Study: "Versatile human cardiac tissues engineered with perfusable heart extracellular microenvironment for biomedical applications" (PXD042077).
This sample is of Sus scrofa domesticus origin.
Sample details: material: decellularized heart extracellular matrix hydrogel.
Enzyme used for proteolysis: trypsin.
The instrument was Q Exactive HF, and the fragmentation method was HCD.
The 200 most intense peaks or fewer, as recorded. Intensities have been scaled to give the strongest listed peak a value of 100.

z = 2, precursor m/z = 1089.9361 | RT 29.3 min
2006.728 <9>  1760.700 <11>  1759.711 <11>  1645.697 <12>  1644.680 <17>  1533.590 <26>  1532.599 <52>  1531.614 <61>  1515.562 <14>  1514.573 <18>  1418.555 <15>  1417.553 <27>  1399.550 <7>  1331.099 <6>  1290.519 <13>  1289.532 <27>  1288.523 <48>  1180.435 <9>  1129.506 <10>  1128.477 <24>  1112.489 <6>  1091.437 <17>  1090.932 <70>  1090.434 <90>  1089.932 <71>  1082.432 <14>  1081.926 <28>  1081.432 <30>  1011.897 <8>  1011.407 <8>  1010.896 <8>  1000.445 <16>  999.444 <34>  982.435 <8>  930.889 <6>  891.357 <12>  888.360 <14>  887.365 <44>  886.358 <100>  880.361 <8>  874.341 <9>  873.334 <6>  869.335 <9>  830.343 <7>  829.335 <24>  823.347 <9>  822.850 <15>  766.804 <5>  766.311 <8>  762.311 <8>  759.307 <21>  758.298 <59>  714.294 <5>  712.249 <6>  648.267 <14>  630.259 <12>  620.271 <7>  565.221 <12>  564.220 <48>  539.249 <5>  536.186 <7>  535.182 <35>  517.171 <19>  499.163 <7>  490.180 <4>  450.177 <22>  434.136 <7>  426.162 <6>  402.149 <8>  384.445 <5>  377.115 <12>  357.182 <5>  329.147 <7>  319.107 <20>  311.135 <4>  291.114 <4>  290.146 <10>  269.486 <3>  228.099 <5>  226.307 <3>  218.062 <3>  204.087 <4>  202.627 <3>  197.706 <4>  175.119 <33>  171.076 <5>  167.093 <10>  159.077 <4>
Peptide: TGC[Carbamidomethyl]TDINEC[Carbamidomethyl]EIGAH[Carbamidomethyl]NC[Carbamidomethyl]DR
Confidence in the match: 90%
Elemental formula: C82H131N29O35S3
Matched intensity: 83%
Bonds covered: 16 of 17
Observed mass: 2177.858 Da
Stretches of unproven order: T1-G2
Ion assignments: 159.077 [b2+], 175.119 [y1+], 218.062 [int. GC[Carbamidomethyl]], 290.146 [y2+], 291.114 [a3+], 319.107 [b3+], 377.115 [int. C[Carbamidomethyl]TD], 402.149 [b4-H2O+], 434.136 [int. GC[Carbamidomethyl]TD], 450.177 [y3+], 517.171 [b5-H2O+], 535.182 [b5+], 536.186 [b5+ iso1], 564.220 [y4+], 565.221 [y4+ iso1], 620.271 [a6+], 630.259 [b6-H2O+], 648.267 [b6+], 758.298 [y5+], 759.307 [y5+ iso1], 762.311 [b7+], 766.311 [y12++], 822.850 [y13++], 823.347 [y13++ iso1], 829.335 [y6+], 830.343 [y6+ iso1], 869.335 [y7-NH3+], 873.334 [b8-H2O+], 874.341 [b8-NH3+], 880.361 [y14++], 886.358 [y7+], 887.365 [y7+ iso1], 891.357 [b8+], 930.889 [y15++], 982.435 [y8-NH3+], 999.444 [y8+], 1000.445 [y8+ iso1], 1010.896 [y16++], 1081.432 [prec-NH3++], 1081.926 [prec-NH3++ iso1], 1082.432 [prec-NH3++ iso2], 1089.932 [prec++], 1090.434 [prec++ iso1], 1090.932 [prec++ iso2], 1091.437 [prec++ iso3], 1128.477 [y9+], 1180.435 [b10+], 1288.523 [y10+], 1289.532 [y10+ iso1], 1399.550 [y11-H2O+], 1417.553 [y11+], 1418.555 [y11+ iso1], 1514.573 [y12-NH3+], 1531.614 [y12+], 1644.680 [y13+], 1645.697 [y13+ iso1], 1759.711 [y14+], 1760.700 [y14+ iso1]